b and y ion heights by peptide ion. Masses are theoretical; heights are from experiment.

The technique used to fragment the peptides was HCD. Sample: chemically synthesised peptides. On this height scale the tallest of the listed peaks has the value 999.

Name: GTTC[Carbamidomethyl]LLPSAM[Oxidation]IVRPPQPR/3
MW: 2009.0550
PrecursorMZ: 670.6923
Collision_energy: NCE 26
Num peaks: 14
159.076 12 b2
175.119 5 y1
272.172 4 y2
420.155 14 b4
533.239 34 b5
555.316 8 y9²⁺
590.835 6 y10²⁺
594.336 5 y5
646.323 41 b6
682.877 999 y12²⁺
739.419 382 y13²⁺
795.961 168 y14²⁺
875.976 86 y15²⁺
926.500 36 y16²⁺

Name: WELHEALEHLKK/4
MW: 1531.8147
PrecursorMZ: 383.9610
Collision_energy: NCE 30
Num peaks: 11
147.113 999 y1
263.179 305 y4²⁺
275.208 380 y2
368.877 278 y9³⁺
384.242 945 y6²⁺
388.292 298 y3
419.761 208 y7²⁺
484.282 217 y8²⁺
525.351 278 y4
552.812 177 y9²⁺
654.393 195 y5

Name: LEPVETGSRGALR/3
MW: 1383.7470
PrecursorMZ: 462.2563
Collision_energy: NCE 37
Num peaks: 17
175.119 183 y1
243.134 121 b2
286.685 4 y5²⁺
288.203 13 y2
330.201 4 y6²⁺
358.712 38 y7²⁺
409.236 306 y8²⁺
416.262 59 y4
473.757 582 y9²⁺
523.291 641 y10²⁺
571.817 999 y11²⁺
636.339 21 y12²⁺
716.416 4 y7
817.464 11 y8
946.506 15 y9
969.500 11 b9
1045.575 4 y10

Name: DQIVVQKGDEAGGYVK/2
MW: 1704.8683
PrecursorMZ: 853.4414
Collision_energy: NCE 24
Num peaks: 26
147.113 293 y1
244.093 861 b2
246.181 246 y2
357.177 950 b3
456.245 953 b4
523.287 106 y5
555.314 363 b5
594.325 219 y6
625.822 185 y12²⁺
649.323 103 b13²⁺
675.357 506 y13²⁺
683.372 136 b6
723.367 198 y7
730.854 111 b14²⁺
731.899 336 y14²⁺
780.389 83 b15²⁺
795.928 721 y15²⁺
838.394 75 y8
895.416 999 y9
983.516 162 b9
1023.511 504 y10
1112.558 183 b10
1151.569 725 y11
1250.638 875 y12
1349.706 484 y13
1559.770 197 b15

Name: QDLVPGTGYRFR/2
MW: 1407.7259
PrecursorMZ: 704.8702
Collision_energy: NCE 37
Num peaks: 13
175.119 212 y1
244.093 999 b2
322.187 73 y2
357.177 895 b3
456.245 29 b4
477.251 929 y8²⁺
526.785 115 y9²⁺
583.327 261 y10²⁺
641.352 52 y4
698.373 24 y5
856.442 88 y7
953.495 759 y8
1052.564 58 y9

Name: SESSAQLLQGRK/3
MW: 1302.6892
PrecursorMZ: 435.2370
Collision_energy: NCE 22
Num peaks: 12
147.113 11 y1
217.082 192 b2
304.114 13 b3
360.235 14 y3
421.764 20 y7²⁺
457.283 48 y8²⁺
488.294 37 y4
500.799 108 y9²⁺
544.315 999 y10²⁺
601.378 22 y5
608.836 54 y11²⁺
714.462 17 y6

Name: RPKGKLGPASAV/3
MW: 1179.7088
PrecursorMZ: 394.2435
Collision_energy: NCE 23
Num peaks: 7
118.086 251 y1
189.123 142 y2
371.727 33 y8²⁺
439.278 36 b4
453.288 143 b9²⁺
496.804 462 b10²⁺
532.322 999 b11²⁺

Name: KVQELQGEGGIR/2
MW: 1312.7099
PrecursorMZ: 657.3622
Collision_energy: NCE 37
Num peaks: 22
175.119 268 y1
228.171 141 b2
288.203 25 y2
345.224 40 y3
356.229 98 b3
358.688 12 y7²⁺
402.246 487 y4
485.272 51 b4
531.289 90 y5
543.781 8 y10²⁺
588.310 672 y6
593.315 6 y11²⁺
598.356 42 b5
716.369 638 y7
726.414 25 b6
783.436 9 b7
829.453 773 y8
912.479 18 b8
958.495 658 y9
1026.521 18 b10
1086.554 999 y10
1185.622 540 y11

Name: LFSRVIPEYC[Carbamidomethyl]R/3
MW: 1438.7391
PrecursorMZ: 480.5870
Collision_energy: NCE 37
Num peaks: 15
175.119 312 y1
252.650 50 b4²⁺
261.160 71 b2
335.150 101 y2
362.658 124 y5²⁺
498.213 549 y3
504.293 612 b4
590.301 415 y9²⁺
603.361 452 b5
627.255 406 y4
663.835 445 y10²⁺
716.445 145 b6
724.308 999 y5
837.392 79 y6
936.461 92 y7

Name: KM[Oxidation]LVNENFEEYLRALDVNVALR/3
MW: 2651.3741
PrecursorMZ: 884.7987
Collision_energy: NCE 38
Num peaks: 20
175.119 999 y1
195.114 244 b3²⁺
276.138 170 b2
288.203 114 y2
359.240 55 y3
389.222 58 b3
458.309 59 y4
572.352 91 y5
620.380 79 y11²⁺
671.420 901 y6
701.912 177 y12²⁺
766.433 147 y13²⁺
786.447 123 y7
904.489 81 y15²⁺
961.510 230 y16²⁺
970.568 154 y9
1026.031 137 y17²⁺
1083.053 247 y18²⁺
1132.587 259 y19²⁺
1189.129 94 y20²⁺

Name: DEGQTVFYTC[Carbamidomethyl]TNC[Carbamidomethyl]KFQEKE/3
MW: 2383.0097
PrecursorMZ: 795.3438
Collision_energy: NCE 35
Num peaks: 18
148.060 321 y1
245.077 999 b2
276.155 434 y2
302.098 177 b3
405.198 159 y3
531.205 57 b5
533.257 85 y4
672.290 81 y10²⁺
680.325 133 y5
722.813 224 y11²⁺
804.345 303 y12²⁺
808.420 138 y6
877.879 246 y13²⁺
977.937 96 y15²⁺
1070.477 97 y17²⁺
1082.494 88 y8
1183.541 126 y9
1444.620 78 y11

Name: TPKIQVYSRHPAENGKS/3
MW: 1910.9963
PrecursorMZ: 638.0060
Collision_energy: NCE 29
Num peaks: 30
106.050 103 y1
199.108 400 b2
234.145 229 y2
291.166 139 y3
327.203 360 b3
351.674 124 y7²⁺
405.209 250 y4
420.204 51 y8²⁺
440.287 382 b4
498.254 50 y9²⁺
534.252 73 y5
537.309 312 b9²⁺
541.771 69 y10²⁺
568.345 101 b5
605.838 603 b10²⁺
654.365 65 b11²⁺
667.414 168 b6
672.836 298 y12²⁺
689.883 309 b12²⁺
702.342 434 y7
736.866 961 y13²⁺
754.404 447 b13²⁺
793.408 999 y14²⁺
811.426 538 b14²⁺
839.401 129 y8
839.937 876 b15²⁺
857.455 911 y15²⁺
903.984 97 b16²⁺
905.982 62 y16²⁺
1210.669 93 b10

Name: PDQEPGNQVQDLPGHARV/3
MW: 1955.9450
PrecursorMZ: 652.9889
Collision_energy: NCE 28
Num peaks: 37
213.087 123 b2
241.645 27 y4²⁺
270.156 9 y5²⁺
274.187 34 y2
318.682 307 y6²⁺
341.146 219 b3
345.224 63 y3
375.224 76 y7²⁺
432.738 15 y8²⁺
470.188 539 b4
482.283 38 y4
496.767 37 y9²⁺
539.305 92 y5
546.301 29 y10²⁺
567.241 25 b5
610.331 18 y11²⁺
636.358 999 y6
667.352 14 y12²⁺
695.863 39 y13²⁺
738.305 74 b7
744.389 606 y14²⁺
749.442 203 y7
806.871 8 b15²⁺
808.911 25 y15²⁺
864.469 245 y8
866.364 179 b8
872.940 15 y16²⁺
930.453 40 y17²⁺
965.432 61 b9
992.527 310 y9
1091.596 68 y10
1208.518 92 b11
1219.654 10 y11
1321.602 13 b12
1333.697 8 y12
1390.719 6 y13
1487.771 7 y14

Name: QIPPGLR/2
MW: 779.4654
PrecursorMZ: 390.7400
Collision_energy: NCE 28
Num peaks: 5
175.119 999 y1
288.203 344 y2
345.224 91 y3
493.277 265 b5
606.361 34 b6